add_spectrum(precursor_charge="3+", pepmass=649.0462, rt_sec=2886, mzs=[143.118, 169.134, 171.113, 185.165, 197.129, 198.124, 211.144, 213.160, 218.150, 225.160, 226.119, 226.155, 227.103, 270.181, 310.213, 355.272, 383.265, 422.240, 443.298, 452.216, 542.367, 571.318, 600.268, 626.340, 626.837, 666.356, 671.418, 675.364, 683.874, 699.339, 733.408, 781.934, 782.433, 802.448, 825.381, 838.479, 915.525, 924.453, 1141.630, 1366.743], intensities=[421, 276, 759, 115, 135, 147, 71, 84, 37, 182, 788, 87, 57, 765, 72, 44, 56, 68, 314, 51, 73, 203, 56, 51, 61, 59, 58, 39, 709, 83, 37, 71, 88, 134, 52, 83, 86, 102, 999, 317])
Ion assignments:
218.150: y2
443.298: y4
542.367: y5
802.448: y7
915.525: y8
1141.630: y10
571.318: y10^2+
1366.743: y12
683.874: y12^2+
733.408: y13^2+
781.934: y14^2+
838.479: y15^2+
171.113: b2
270.181: b3
383.265: b4
626.340: y11-H2O^2+
626.837: y11-NH3^2+
675.364: y12-NH3^2+
143.118: a2
355.272: a4
169.134: int(PV-CO)
185.165: int(VL-CO)
197.129: int(PV)
198.124: int(PQ-CO)
211.144: int(LP)
213.160: int(VL)
226.119: int(PQ)
226.155: int(PK)
227.103: int(PE)
310.213: int(VLP)
422.240: int(PVPQ)
452.216: int(PQPE)
600.268: int(PEIME)
699.339: int(PEIMEV)
782.433: y14^2+ isotope
Match: AVVLPVPQPEIMEVPKAK, confident, 99%
Modifications: none; Formula: C90H153N21O24S; Precursor error: +2.5 ppm; Share of listed intensity explained: 94%; Bonds covered: 11 of 17; Residues whose order the peaks leave open: A1-V2, P7-Q8, P9-E10, M12-E13, P15-K16, A17-K18

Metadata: The analysed material came from Homo sapiens. Recorded for this sample: material: breast milk. The method of fragmentation was HCD.